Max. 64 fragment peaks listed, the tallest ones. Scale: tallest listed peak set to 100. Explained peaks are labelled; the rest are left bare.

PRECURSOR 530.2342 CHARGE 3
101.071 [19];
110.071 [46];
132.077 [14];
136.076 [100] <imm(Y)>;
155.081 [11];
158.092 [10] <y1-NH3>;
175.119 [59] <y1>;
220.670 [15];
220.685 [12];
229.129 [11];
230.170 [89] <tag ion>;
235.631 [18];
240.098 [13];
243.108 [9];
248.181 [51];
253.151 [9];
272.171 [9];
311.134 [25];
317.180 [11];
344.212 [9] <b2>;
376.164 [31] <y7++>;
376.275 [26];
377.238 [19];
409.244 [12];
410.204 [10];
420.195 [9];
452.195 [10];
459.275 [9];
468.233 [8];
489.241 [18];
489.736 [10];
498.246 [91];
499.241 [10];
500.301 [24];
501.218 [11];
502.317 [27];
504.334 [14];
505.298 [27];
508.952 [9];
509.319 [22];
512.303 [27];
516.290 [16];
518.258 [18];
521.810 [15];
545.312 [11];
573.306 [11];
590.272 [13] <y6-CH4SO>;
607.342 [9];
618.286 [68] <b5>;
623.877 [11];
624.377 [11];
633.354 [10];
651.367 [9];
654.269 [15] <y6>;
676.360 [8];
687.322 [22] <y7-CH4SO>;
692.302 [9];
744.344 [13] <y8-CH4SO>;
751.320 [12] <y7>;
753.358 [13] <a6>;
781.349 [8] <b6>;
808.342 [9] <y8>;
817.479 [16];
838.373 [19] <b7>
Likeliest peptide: (tmt)-GGC(cam)GGYGPGMM(ox)GSR
Match confidence: 0.55
Next best: (tmt)-GGC(cam)GGYGPGM(ox)MGSR (0.35)
The site of the modification is ambiguous.

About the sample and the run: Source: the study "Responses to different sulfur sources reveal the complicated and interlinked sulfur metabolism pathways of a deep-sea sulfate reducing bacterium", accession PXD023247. Origin (species): Oceanidesulfovibrio marinus. Conditions of this sample: run type: fraction series; strain: CS1; material: cells. The digestion used trypsin. The spectra come from Q Exactive Plus, and fragmentation was by HCD.